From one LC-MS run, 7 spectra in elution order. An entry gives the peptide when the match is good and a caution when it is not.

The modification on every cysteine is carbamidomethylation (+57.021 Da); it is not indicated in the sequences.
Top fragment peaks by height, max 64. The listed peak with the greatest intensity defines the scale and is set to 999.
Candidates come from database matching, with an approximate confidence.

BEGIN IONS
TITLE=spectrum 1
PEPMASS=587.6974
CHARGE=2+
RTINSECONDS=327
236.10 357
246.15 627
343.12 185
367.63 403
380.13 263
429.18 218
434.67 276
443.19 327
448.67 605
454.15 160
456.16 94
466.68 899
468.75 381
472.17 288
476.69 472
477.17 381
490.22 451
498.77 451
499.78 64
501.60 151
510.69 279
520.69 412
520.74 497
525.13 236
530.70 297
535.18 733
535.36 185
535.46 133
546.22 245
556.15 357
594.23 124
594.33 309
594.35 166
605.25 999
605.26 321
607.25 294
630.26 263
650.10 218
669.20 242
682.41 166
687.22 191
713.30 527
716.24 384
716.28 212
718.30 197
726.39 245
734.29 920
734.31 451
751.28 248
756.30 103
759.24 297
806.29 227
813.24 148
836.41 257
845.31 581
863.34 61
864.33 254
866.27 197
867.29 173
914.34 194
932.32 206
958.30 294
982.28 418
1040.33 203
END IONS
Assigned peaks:
ion	m/z
y2	246.15
y4	490.22
y5	605.25
y6	734.29
y7	863.34
y6-H2O	716.28
y7-H2O	845.31
y8-H3PO4++	466.68
b4-H3PO4	343.12
b5-H3PO4	472.17
b7-H3PO4	716.24
Interpretation: GSS[Phospho]EEDEDAR [highly likely]; else GS[Phospho]SEEDEDAR [less likely]
Share of listed intensity explained: 27%
Protein match: LEM domain-containing protein 2 (LEMD2, Q8NC56)
Measured neutral mass: 1173.380 Da
Order not fixed by the main ion series: G1-S3, E7-D8, A9-R10

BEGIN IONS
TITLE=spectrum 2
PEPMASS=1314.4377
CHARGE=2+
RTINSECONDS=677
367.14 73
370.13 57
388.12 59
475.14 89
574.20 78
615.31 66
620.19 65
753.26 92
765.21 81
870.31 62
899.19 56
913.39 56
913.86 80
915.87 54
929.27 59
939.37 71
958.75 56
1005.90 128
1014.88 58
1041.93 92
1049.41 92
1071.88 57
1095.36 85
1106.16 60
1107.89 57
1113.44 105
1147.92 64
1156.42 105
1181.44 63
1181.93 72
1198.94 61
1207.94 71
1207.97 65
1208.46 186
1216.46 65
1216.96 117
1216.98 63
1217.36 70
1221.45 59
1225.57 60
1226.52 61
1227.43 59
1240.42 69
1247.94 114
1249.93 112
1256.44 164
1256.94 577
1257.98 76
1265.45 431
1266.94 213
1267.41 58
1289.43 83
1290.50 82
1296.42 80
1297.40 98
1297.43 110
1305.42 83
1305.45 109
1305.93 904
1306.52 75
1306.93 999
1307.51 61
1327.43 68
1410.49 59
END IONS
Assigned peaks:
ion	m/z
b6	574.20
b11	1113.44
b18++	1005.90
b22++	1247.94
y19-H3PO4++	1071.88
b4-H2O	370.13
b17-H3PO4++	913.39
b22-H3PO4++	1198.94
precursor-H3PO4++	1265.45
precursor-H2O++	1305.45
precursor-NH3++	1305.93
Interpretation: QGDSADETTAHKT[Phospho]EEENSDS[Phospho]DSD [less likely]; else QGDSADETTAHKT[Phospho]EEENSDSDS[Phospho]D [less likely]; else QGDSADETTAHKTEEENS[Phospho]DS[Phospho]DSD [less likely]; else QGDS[Phospho]ADETTAHKTEEENSDS[Phospho]DSD [less likely]
Measured neutral mass: 2626.861 Da

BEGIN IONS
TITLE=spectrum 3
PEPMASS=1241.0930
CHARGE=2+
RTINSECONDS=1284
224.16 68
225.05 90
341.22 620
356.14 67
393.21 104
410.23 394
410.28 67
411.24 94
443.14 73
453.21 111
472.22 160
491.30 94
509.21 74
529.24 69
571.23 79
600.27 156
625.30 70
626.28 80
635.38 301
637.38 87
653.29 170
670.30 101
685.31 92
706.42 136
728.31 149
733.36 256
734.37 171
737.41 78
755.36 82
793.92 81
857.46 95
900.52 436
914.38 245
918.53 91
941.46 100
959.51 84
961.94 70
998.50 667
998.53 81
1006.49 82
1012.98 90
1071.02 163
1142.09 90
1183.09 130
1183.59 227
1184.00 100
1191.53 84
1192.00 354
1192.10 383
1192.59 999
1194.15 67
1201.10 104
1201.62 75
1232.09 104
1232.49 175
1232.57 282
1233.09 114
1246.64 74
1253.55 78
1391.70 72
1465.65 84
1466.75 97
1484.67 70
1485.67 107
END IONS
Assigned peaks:
ion	m/z
y3	341.22
y6	733.36
y9	998.50
y19++	941.46
b6	600.27
b8	728.31
b10	914.38
y4-H3PO4	410.23
y6-H3PO4	635.38
y7-H3PO4	706.42
y9-H3PO4	900.52
b5-H2O	453.21
b7-H2O	653.29
b16-H2O	1465.65
precursor-H3PO4++	1192.10
precursor-H2O++	1232.09
precursor-NH3++	1232.57
precursor-H3PO4++ 13C	1192.59
Interpretation: EAAAQEAGADTPGKGEPPAPKS[Phospho]PPK [highly likely]
Share of listed intensity explained: 55%
Protein match: Formin-like protein 1 (FMNL1, O95466)
Measured neutral mass: 2480.171 Da
Order not fixed by the main ion series: E1-E6, A7-G8, A9-D10, T11-E16, P17-A19, P20-S22, P23-K25

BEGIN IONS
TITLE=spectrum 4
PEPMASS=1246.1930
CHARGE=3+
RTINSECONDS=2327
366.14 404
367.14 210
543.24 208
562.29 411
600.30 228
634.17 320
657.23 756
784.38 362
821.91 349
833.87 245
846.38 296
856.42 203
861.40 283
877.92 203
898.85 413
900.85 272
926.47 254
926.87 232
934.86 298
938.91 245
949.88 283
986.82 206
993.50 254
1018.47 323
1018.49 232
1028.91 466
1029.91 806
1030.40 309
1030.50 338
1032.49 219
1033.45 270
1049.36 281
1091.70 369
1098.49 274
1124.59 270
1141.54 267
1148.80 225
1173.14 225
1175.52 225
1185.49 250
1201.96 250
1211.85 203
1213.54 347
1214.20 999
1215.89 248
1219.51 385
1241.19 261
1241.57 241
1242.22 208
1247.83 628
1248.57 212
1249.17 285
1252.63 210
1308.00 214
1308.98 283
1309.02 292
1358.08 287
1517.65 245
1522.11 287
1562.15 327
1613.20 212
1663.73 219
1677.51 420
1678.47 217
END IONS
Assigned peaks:
ion	m/z
y8	784.38
y10	926.47
y16++	846.38
y30++	1562.15
b6	543.24
b25++	1308.00
y32-H3PO4++	1613.20
b20-H2O++	949.88
precursor-H3PO4+++	1213.54
Interpretation: SPASAEAPGDSGERSEGEAMEICS[Phospho]EPVAASPAPAGER [about even]; else SPASAEAPGDS[Phospho]GERSEGEAMEICSEPVAASPAPAGER [less likely]
Measured neutral mass: 3735.557 Da

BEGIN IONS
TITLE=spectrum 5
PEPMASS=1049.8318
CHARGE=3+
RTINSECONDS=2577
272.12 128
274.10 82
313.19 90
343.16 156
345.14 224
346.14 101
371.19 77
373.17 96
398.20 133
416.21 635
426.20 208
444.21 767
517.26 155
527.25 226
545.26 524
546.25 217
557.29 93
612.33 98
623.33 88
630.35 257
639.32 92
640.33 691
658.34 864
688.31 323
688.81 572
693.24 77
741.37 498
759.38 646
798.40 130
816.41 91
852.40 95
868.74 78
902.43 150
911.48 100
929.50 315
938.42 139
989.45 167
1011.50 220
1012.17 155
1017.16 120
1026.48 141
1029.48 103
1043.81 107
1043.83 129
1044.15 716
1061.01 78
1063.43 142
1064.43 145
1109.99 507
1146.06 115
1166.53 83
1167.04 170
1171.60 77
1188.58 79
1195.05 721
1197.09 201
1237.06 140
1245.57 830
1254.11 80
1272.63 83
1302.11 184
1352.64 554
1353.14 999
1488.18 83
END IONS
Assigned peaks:
ion	m/z
y5	693.24
y9	1063.43
y12++	688.31
y15++	852.40
y17++	938.42
y20++	1109.99
y21++	1166.53
y22++	1195.05
y23++	1245.57
y24++	1302.11
y25++	1352.64
y28++	1488.18
b4	345.14
b5	444.21
b6	545.26
b7	658.34
b8	759.38
b9	816.41
b10	929.50
b12	1171.60
b13	1272.63
y23-NH3++	1237.06
b5-H2O	426.20
b6-H2O	527.25
b7-H2O	640.33
b8-H2O	741.37
b9-H2O	798.40
b10-H2O	911.48
a5	416.21
a7	630.35
precursor-H3PO4+++	1017.16
precursor-H2O+++	1043.83
precursor-NH3+++	1044.15
internal DGV	272.12
internal TDG	274.10
internal PSK	313.19
internal TDGV	373.17
y9 13C	1064.43
y21++ 13C	1167.04
y25++ 13C	1353.14
Interpretation: ATDGVTLTGINQTGDQSLPSKPSSVSSY[Phospho]EK [more likely than not]; else ATDGVTLTGINQTGDQSLPSKPSSVS[Phospho]SYEK [less likely]
Protein match: Isoform 2 of Protein kinase C and casein kinase substrate in neurons protein 2 (PACSIN2, Q9UNF0-2)
Measured neutral mass: 3146.474 Da

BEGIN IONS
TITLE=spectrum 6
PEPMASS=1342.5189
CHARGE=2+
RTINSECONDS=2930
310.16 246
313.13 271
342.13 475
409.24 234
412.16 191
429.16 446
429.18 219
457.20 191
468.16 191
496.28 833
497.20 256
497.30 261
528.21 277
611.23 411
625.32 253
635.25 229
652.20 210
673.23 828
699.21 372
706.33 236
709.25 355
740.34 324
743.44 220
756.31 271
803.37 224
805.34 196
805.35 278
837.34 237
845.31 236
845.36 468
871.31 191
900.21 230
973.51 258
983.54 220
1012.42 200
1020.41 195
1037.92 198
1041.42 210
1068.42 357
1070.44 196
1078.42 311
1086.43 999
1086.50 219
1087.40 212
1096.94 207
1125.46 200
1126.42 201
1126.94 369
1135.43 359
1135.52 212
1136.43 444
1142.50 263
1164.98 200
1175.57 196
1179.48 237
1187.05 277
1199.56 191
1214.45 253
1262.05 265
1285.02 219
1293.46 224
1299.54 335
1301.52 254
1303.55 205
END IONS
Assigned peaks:
ion	m/z
y3	409.24
y4	496.28
y5	625.32
y6	740.34
y21++	1135.43
b6	756.31
b9	1087.40
y10-H3PO4	1068.42
y11-H3PO4	1125.46
y12-NH3	1293.46
y13-H3PO4	1299.54
y20-H3PO4++	1037.92
y21-H3PO4++	1086.43
y21-H2O++	1126.42
y22-H3PO4++	1179.48
internal PED	342.13
internal PEDS	429.16
internal DWPE	528.21
internal PEDSED	673.23
Interpretation: LDWPEDSEDSLSSGGSDS[Phospho]DESVYK [about even]; else LDWPEDSEDSLSSGGS[Phospho]DSDESVYK [less likely]
Protein match: GTP-binding protein RAD (RRAD, P55042)
Measured neutral mass: 2683.023 Da

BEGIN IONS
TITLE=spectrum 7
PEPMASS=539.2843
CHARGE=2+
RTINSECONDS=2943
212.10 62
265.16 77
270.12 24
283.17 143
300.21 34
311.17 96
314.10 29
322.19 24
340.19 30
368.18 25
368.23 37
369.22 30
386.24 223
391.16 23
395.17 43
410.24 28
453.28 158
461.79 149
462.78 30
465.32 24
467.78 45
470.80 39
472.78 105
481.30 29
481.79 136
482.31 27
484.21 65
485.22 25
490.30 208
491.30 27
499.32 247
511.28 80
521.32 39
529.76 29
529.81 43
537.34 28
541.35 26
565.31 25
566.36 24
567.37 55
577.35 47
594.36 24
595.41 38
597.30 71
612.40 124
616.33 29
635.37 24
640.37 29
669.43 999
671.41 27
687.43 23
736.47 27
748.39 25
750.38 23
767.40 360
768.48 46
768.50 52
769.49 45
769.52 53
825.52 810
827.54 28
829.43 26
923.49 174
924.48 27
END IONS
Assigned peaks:
ion	m/z
y4	484.21
y5	597.30
y7	767.40
y9	923.49
b3	212.10
b4	311.17
b7	594.36
y4-H3PO4	386.24
y5-H3PO4	499.32
y6-H3PO4	612.40
y7-H3PO4	669.43
y7-NH3	750.38
y8-H3PO4	768.50
y9-H3PO4	825.52
y10-H3PO4++	461.79
a4	283.17
a7	566.36
precursor-H3PO4++	490.30
internal PGVGLL	537.34
Interpretation: GPGVGLLGIS[Phospho]K [almost certain]
Share of listed intensity explained: 68%
Measured neutral mass: 1076.554 Da
Order not fixed by the main ion series: G1-P2, G5-L6, G8-K11

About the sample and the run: The sample derives from Homo sapiens. Tissue ground in liquid nitrogen, Triton X-100 lysis, TCA precipitation, trypsin digestion; IMAC phosphopeptide enrichment for phosphoproteome; nanoElute nanoLC on 25 cm C18 column, timsTOF Pro in PASEF mode. Proteins were subjected to digestion with trypsin.